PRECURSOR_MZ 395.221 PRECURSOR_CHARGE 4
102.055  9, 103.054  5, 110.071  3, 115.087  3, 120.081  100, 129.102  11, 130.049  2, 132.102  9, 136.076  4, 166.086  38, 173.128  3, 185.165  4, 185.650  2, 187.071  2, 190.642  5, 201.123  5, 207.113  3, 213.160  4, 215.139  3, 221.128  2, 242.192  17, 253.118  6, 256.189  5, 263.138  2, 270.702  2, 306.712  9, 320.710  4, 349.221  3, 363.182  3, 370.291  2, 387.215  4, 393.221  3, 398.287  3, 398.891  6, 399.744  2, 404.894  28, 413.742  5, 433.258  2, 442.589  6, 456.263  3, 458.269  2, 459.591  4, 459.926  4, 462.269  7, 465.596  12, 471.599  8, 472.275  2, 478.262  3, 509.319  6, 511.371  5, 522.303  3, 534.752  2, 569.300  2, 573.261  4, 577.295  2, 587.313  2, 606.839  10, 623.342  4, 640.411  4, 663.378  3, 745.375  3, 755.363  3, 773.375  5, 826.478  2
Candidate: RKLLEGEETRLSF (confidence 99%)
Molecular formula: C69H116N20O22
Bonds covered: 10 of 12
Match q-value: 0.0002
Order not fixed by the main ion series: R1-L3
What each peak is:
* 102.055 = immonium E
* 120.081 = immonium F
* 166.086 = y1
* 173.128 = int. LS-CO
* 187.071 = int. EG
* 190.642 = b3-H2O 2+
* 201.123 = int. LS
* 253.118 = y2
* 256.189 = b4 2+
* 320.710 = b5 2+
* 349.221 = b6 2+
* 370.291 = a3
* 398.287 = b3
* 404.894 = b10 3+
* 413.742 = b7 2+
* 442.589 = b11 3+
* 458.269 = int. TRLS
* 471.599 = b12 3+
* 478.262 = b8 2+
* 511.371 = b4
* 522.303 = y4
* 606.839 = b10 2+
* 640.411 = b5
* 663.378 = b11 2+
* 826.478 = b7

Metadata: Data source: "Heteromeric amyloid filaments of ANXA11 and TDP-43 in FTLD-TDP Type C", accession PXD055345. Sample organism: Homo sapiens. Sample conditions: material: prefrontal cortex, sarkosyl-insoluble filament extract; clinical group: FTLD-TDP type C; extract: sarkosyl-insoluble, chymotrypsin digest; fraction: 2. Proteolysis was carried out with chymotrypsin. Setup: Q Exactive Plus, HCD.